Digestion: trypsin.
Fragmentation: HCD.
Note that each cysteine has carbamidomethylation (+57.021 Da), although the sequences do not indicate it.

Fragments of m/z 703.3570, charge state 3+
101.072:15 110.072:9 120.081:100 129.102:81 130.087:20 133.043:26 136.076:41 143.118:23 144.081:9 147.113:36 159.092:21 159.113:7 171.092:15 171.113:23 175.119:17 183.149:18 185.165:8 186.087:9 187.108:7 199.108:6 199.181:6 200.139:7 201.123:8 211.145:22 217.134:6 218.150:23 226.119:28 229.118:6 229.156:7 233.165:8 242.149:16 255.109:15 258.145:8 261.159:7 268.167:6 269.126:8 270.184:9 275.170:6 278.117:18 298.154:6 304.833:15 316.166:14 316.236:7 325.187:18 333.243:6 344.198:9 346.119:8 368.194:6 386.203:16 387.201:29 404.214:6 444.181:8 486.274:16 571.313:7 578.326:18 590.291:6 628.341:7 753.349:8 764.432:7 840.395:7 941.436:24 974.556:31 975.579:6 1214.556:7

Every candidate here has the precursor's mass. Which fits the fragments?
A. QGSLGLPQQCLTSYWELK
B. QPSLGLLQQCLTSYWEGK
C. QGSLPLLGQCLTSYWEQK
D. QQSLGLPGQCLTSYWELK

Result: C, QGSLPLLGQCLTSYWEQK. How many b and y ions match? 3 for A, 2 for B, 10 for C and 1 for D.

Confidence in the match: firm
Fragment annotation:
* 147.113 = y1
* 275.170 = y2
* 404.214 = y3
* 590.291 = y4
* 753.349 = y5
* 840.395 = y6
* 941.436 = y7
* 1214.556 = y9
* 186.087 = b2
* 386.203 = b4
* 129.102 = y1-H2O
* 130.087 = y1-NH3
* 258.145 = y2-NH3
* 255.109 = b3-H2O
* 368.194 = b4-H2O
* 578.326 = b6-H2O
* 101.072 = a1
* 346.119 = internal GQC
* 133.043 = C(cam) immonium
* 136.076 = Y immonium
* 159.092 = W immonium